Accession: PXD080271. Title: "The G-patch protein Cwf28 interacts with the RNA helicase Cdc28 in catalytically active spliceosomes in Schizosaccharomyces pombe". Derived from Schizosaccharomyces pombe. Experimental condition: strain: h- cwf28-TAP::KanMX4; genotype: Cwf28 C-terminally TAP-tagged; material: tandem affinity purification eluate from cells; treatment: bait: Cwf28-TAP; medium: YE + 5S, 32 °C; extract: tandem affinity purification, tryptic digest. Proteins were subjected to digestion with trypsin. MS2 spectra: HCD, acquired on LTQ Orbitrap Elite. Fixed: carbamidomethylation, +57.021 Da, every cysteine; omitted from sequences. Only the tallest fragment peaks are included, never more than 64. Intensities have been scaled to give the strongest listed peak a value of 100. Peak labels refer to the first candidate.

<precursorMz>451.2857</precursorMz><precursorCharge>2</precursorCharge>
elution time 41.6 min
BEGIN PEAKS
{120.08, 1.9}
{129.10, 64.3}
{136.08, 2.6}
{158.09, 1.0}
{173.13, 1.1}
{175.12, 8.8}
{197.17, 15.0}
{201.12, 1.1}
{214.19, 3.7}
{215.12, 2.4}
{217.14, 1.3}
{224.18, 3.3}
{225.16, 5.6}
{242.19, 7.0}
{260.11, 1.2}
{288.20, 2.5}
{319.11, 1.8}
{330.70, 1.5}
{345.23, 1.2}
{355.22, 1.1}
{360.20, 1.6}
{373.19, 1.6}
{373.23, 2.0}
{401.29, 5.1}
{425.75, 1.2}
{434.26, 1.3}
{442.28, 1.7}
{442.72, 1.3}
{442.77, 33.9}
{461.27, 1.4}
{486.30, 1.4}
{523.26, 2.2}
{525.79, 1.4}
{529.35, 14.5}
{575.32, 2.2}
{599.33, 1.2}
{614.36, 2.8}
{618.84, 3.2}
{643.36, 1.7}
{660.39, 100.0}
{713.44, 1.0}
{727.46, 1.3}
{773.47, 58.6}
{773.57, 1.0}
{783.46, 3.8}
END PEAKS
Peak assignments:
158.09 → y1-NH3
175.12 → y1
214.19 → a2
224.18 → b2-H2O
225.16 → b2-NH3
242.19 → b2
260.11 → internal MQ
288.20 → y2
330.70 → y5^2
345.23 → a3
355.22 → b3-H2O
373.19 → internal IMQ
373.23 → b3
401.29 → y3
442.28 → prec-H2O^2
442.77 → prec-NH3^2
529.35 → y4
643.36 → y5-NH3
660.39 → y5
727.46 → b6
773.47 → y6
Shortlist:
1. KIMQLLR: 0.99
Precursor error: -1.2 ppm
Bonds covered: 6 of 6
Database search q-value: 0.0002
Precursor neutral mass: 900.557 Da
Residues the ladder does not order: none